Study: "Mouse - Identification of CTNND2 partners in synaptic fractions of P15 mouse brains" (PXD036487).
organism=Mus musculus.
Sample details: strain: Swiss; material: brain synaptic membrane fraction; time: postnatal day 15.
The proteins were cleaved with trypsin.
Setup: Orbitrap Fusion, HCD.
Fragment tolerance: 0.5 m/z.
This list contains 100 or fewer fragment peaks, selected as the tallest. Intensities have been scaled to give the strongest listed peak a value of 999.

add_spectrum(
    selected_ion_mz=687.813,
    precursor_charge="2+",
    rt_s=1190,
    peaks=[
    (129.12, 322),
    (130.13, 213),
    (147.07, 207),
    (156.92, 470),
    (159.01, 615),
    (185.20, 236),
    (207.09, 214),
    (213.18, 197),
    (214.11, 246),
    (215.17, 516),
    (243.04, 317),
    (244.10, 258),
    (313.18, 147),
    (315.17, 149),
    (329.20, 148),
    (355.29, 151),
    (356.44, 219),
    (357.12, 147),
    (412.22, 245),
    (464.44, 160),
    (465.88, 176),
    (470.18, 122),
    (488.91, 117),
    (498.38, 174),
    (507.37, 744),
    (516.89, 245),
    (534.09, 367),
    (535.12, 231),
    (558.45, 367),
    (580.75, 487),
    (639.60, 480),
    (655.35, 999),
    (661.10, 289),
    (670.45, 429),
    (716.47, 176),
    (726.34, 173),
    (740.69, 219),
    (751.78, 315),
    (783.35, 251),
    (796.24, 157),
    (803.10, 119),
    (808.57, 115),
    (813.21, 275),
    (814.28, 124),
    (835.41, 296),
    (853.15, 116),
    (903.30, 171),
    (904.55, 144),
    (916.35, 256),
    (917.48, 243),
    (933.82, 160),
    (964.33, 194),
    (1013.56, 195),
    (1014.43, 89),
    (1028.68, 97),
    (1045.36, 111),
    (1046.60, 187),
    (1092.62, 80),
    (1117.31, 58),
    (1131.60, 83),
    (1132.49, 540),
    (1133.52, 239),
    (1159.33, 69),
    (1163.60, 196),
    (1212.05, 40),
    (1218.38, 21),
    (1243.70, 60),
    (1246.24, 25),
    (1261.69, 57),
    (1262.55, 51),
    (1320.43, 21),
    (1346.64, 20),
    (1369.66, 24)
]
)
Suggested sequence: LESECSAPGEQPK
Match probability: 0.99
Molecular formula: C56H91N15O23S | Calculated monoisotopic mass: 1373.6133 Da | Bonds covered: 10 of 12 | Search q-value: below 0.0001 | Measured neutral mass: 1373.611 Da
Peak labels: 129.12: y1-H2O; 147.07: y1; 215.17: a2; 243.04: b2; 534.09: a5; 558.45: y5; 655.35: y6; 726.34: y7; 796.24: y8-NH3; 813.21: y8; 814.28: y8 iso1; 916.35: y9; 1045.36: y10; 1131.60: b11; 1132.49: y11; 1133.52: y11 iso1; 1243.70: y12-H2O; 1261.69: y12; 1262.55: y12 iso1